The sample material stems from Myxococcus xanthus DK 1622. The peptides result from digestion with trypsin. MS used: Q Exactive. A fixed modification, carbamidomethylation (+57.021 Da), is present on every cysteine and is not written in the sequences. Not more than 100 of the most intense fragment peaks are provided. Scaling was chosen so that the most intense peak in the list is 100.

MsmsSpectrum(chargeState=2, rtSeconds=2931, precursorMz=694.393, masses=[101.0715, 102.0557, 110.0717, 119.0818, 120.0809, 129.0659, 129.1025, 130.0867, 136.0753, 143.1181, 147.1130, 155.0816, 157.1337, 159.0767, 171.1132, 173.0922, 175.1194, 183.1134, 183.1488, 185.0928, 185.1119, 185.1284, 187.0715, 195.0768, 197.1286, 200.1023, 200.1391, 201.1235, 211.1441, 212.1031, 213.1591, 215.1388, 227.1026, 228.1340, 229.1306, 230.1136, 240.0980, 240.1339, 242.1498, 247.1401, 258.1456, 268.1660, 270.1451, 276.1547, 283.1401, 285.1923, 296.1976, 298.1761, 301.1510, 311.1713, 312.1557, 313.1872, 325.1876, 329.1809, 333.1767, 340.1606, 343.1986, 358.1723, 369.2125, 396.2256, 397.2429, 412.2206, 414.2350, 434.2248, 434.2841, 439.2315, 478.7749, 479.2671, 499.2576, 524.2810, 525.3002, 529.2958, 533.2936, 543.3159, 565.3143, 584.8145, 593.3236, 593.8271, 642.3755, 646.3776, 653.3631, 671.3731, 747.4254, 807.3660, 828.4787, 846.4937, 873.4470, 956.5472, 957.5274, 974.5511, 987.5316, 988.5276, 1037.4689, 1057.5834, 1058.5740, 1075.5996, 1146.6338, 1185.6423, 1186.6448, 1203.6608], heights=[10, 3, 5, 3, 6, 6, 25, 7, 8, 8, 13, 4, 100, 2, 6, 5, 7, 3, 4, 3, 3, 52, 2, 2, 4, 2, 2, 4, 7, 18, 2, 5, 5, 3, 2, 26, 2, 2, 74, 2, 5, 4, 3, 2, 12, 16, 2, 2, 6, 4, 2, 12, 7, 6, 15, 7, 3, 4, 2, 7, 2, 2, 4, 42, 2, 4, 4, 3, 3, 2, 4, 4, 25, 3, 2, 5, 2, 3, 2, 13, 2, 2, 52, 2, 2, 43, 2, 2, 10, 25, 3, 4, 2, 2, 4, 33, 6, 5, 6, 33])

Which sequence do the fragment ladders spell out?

The uncharged mass of the precursor at m/z 694.393 (2+) is 1386.771 Da.

From the C-terminus, the y series, with water plus one proton (19.018) as its origin:
y1 147.1130: +128.0952 = K
y2 276.1547: +129.0417 = E
y3 333.1767: +57.0220 = G
y4 434.2248: +101.0481 = T
y5 533.2936: +99.0688 = V
y6 646.3776: +113.0840 = L/I
y7 747.4254: +101.0478 = T
y8 846.4937: +99.0683 = V
y9 974.5511: +128.0574 = Q
y10 1075.5996: +101.0485 = T
y11 1146.6338: +71.0342 = A
y12 1203.6608: +57.0270 = G
What remains between the final y ion and the whole peptide (MH+)? 184.12 = a mass that would fit A + L/I

b ions read from the N-terminal end; the starting point is a proton (1.007):
b2 185.1284: +184.1211 = a mass that would fit A + L/I
b3 242.1498: +57.0214 = G
b4 313.1872: +71.0374 = A
b5 414.2350: +101.0478 = T

Sequence with mass gaps: <gap 184.1211>GATQVTLVTGEK. L is written for L/I.

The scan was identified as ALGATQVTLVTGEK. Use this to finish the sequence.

184.1211: AL, 184.121 by calculation
Total: 1386.772 Da calculated, 1386.771 Da from the precursor.

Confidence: confident
Identified fragments: 147.1130: y1, 276.1547: y2, 333.1767: y3, 434.2248: y4, 533.2936: y5, 646.3776: y6, 747.4254: y7, 846.4937: y8, 974.5511: y9, 1075.5996: y10, 1146.6338: y11, 1203.6608: y12, 185.1284: b2, 242.1498: b3, 313.1872: b4, 414.2350: b5, 129.1025: y1-H2O, 130.0867: y1-NH3, 258.1456: y2-H2O, 828.4787: y8-H2O, 956.5472: y9-H2O, 957.5274: y9-NH3, 478.7749: y9-H2O^2, 479.2671: y9-NH3^2, 1057.5834: y10-H2O, 1058.5740: y10-NH3, 529.2958: y10-H2O^2, 565.3143: y11-NH3^2, 1185.6423: y12-H2O, 593.3236: y12-H2O^2, 396.2256: b5-H2O, 524.2810: b6-H2O, 157.1337: a2, 285.1923: a4, 129.0659: internal GA, 143.1181: internal LG-CO, 155.0816: internal AT-H2O, 159.0767: internal TG, 171.1132: internal LG, 173.0922: internal AT, 183.1134: internal VT-H2O, 187.0715: internal GE, 197.1286: internal TL-H2O, 200.1391: internal QV-CO, 201.1235: internal VT, 212.1031: internal TQ-H2O, 213.1591: internal LV, 215.1388: internal TL, 228.1340: internal QV, 230.1136: internal TQ, 283.1401: internal ATQ-H2O, 301.1510: internal ATQ, 311.1713: internal TQV-H2O, 329.1809: internal TQV, 343.1986: internal LGAT, 358.1723: internal GATQ, 101.0715: imm. Q, 102.0557: imm. E, 1186.6448: y12-H2O iso1